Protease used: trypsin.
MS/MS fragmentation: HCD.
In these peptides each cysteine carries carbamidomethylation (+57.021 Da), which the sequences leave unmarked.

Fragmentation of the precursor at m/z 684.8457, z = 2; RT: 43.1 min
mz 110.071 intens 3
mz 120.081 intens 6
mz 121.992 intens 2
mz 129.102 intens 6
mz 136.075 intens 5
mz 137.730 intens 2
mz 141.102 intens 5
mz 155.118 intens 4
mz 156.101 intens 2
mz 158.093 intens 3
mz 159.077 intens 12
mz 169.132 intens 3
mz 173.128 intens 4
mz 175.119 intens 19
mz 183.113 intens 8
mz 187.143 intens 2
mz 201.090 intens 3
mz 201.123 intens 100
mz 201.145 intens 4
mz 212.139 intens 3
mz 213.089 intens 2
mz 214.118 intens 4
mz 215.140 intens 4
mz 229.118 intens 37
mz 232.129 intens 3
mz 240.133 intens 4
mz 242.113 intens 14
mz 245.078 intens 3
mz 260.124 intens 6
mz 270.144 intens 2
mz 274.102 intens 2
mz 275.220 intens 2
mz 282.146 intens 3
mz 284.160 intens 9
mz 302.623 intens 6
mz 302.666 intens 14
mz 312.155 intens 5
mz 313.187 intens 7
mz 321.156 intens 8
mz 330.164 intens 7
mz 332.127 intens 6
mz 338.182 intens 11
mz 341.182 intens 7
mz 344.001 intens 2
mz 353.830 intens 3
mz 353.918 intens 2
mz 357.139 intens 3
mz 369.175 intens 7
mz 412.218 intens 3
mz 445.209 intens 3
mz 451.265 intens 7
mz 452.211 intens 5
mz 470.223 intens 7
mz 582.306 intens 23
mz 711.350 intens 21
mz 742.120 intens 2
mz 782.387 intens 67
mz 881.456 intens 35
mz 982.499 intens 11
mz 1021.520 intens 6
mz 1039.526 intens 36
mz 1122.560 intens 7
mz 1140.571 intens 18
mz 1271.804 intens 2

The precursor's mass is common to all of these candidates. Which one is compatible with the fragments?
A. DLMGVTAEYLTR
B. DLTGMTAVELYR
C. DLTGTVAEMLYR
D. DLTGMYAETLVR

C, that is, DLTGTVAEMLYR.

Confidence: 0.99
Assigned peaks: 136.075 immonium Y | 158.093 y1-NH3 | 159.077 int(TG) | 175.119 y1 | 187.143 int(LT-CO) | 201.123 a2 | 215.140 int(LT) | 229.118 b2 | 242.113 int(TGT-H2O) | 260.124 int(TGT) | 312.155 b3-H2O | 321.156 y2-NH3 | 330.164 b3 | 332.127 int(AEM) | 338.182 y2 | 369.175 b4-H2O | 445.209 int(AEML) | 451.265 y3 | 470.223 b5-H2O | 582.306 y4 | 711.350 y5 | 782.387 y6 | 881.456 y7 | 982.499 y8 | 1021.520 y9-H2O | 1039.526 y9 | 1122.560 y10-H2O | 1140.571 y10